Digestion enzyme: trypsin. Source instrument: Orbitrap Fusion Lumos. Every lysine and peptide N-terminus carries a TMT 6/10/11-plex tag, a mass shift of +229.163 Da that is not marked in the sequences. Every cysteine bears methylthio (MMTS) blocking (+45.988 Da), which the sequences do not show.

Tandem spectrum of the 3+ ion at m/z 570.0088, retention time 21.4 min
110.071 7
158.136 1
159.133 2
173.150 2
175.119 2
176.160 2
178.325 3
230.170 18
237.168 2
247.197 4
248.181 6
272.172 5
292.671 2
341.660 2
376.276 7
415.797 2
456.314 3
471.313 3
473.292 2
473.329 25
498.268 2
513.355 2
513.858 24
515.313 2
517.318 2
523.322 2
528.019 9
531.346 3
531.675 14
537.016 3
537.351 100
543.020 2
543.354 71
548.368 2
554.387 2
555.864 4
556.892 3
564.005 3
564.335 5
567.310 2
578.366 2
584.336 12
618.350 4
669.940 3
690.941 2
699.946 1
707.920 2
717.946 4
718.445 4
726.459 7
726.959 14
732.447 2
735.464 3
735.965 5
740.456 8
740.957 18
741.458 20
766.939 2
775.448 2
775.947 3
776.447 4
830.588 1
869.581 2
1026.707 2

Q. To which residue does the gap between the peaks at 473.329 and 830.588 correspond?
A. Spacing 357.259 -> lysine (K) with a TMT 6/10/11-plex tag, residue mass 357.258.

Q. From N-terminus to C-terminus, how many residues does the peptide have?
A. Residues: 8.

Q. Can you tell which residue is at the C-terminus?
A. Lysine, symbol K.

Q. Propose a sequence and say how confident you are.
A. ERS(ph)PVKPK
Match confidence: 98%
Alternative assignments: n/a

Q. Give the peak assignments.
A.
230.170: intact tag
237.168: y2++
292.671: b3-H3PO4++
341.660: b3++
376.276: y1+
415.797: y3++
473.329: y2+
513.858: y5++
515.313: b2+
537.351: prec-H3PO4+++
548.368: y6-H3PO4++
554.387: PVK internal
564.005: prec-H2O+++
564.335: prec-NH3+++
584.336: b3-H3PO4+
618.350: b6++
830.588: y3+
1026.707: y5+

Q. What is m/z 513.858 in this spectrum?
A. The annotation at m/z 513.858 is y5++, which stands for the last 5 residues (PVKPK), charge 2+.